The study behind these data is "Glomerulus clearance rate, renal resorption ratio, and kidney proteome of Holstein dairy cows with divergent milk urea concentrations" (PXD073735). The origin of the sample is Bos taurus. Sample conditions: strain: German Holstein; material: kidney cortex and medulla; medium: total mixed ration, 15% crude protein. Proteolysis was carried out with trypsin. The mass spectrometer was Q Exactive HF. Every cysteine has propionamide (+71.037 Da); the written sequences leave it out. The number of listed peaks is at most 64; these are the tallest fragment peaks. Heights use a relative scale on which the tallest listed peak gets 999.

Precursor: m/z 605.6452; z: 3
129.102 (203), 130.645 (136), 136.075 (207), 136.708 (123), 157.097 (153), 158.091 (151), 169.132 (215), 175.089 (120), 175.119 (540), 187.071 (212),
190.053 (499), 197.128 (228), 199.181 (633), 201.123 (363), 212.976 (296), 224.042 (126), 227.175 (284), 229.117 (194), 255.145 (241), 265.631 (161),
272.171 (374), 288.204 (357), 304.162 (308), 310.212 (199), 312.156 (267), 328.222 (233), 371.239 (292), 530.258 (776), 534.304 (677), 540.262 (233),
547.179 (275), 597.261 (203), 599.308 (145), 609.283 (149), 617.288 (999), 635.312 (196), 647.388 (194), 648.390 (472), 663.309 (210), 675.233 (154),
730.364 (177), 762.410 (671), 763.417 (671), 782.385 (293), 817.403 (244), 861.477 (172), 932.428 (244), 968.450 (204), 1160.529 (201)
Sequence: ILTMPVDLDSLSPEER
Confidence in the match: firm, 99%
PTMs: none
Monoisotopic mass: 1813.9132 Da
Precursor error: +0.3 ppm
Bonds covered: 10 of 15
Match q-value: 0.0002
Species: Bos taurus
Precursor neutral mass: 1813.914 Da
Residues whose order the peaks leave open: M4-V6, D7-L8, P13-E14
Peak labels:
129.102 (203) (unknown), 130.645 (136) (unknown), 136.075 (207) (unknown), 136.708 (123) (unknown), 157.097 (153) (unknown), 158.091 (151) (y1-NH3), 169.132 (215) (unknown), 175.089 (120) (unknown), 175.119 (540) (y1), 187.071 (212) (unknown),
190.053 (499) (unknown), 197.128 (228) (unknown), 199.181 (633) (a2), 201.123 (363) (unknown), 212.976 (296) (unknown), 224.042 (126) (unknown), 227.175 (284) (b2), 229.117 (194) (unknown), 255.145 (241) (unknown), 265.631 (161) (y4++),
272.171 (374) (unknown), 288.204 (357) (unknown), 304.162 (308) (y2), 310.212 (199) (b3-H2O), 312.156 (267) (internal PVD), 328.222 (233) (b3), 371.239 (292) (unknown), 530.258 (776) (y4), 534.304 (677) (unknown), 540.262 (233) (internal PVDLD),
547.179 (275) (unknown), 597.261 (203) (unknown), 599.308 (145) (unknown), 609.283 (149) (unknown), 617.288 (999) (y5), 635.312 (196) (unknown), 647.388 (194) (unknown), 648.390 (472) (unknown), 663.309 (210) (unknown), 675.233 (154) (unknown),
730.364 (177) (y6), 762.410 (671) (unknown), 763.417 (671) (unknown), 782.385 (293) (unknown), 817.403 (244) (y7), 861.477 (172) (unknown), 932.428 (244) (y8), 968.450 (204) (unknown), 1160.529 (201) (y10)